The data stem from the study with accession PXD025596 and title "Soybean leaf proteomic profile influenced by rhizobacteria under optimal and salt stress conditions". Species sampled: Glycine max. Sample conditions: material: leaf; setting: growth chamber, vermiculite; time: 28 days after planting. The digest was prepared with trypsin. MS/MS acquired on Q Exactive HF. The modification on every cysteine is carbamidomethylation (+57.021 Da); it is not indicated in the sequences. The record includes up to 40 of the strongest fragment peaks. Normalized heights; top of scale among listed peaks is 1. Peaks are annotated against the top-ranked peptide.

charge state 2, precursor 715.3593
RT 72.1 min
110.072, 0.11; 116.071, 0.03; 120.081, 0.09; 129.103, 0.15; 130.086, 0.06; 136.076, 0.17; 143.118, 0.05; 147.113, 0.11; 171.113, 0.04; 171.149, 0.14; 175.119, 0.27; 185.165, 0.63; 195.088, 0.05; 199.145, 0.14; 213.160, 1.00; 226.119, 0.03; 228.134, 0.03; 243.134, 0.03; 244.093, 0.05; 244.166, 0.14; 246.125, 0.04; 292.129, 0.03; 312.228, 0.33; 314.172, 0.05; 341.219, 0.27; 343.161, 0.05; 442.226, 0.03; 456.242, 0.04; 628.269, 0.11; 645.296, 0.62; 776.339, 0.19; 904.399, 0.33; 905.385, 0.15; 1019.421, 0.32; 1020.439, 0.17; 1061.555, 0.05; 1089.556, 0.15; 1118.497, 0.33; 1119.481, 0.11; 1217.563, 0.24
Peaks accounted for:
| m/z | ion |
|---|---|
| 175.119 | y1 +R |
| 645.296 | y7 |
| 776.339 | y8 +M |
| 904.399 | y10 +GA |
| 1019.421 | y11 +D |
| 1118.497 | y12 +V |
| 1217.563 | y13 +V |
| 213.160 | b2 +IV |
| 312.228 | b3 +V |
| 628.269 | y7-NH3 |
| 185.165 | a2 |
| 171.149 | internal VV-CO |
| 199.145 | internal VV |
| 244.093 | internal DGA |
| 314.172 | internal VVD |
| 343.161 | internal VDGA |
Sequences that fit:
1) IVVVDGAMPGGGSDR | 0.99
Modifications: none
Calculated monoisotopic mass: 1428.7031 Da
Precursor mass error: +0.7 ppm
Bonds covered: 7 of 14
Source protein: Phospholipase D (LOC100794849, I1KH24)
Taxon: Glycine max
Neutral mass: 1428.704 Da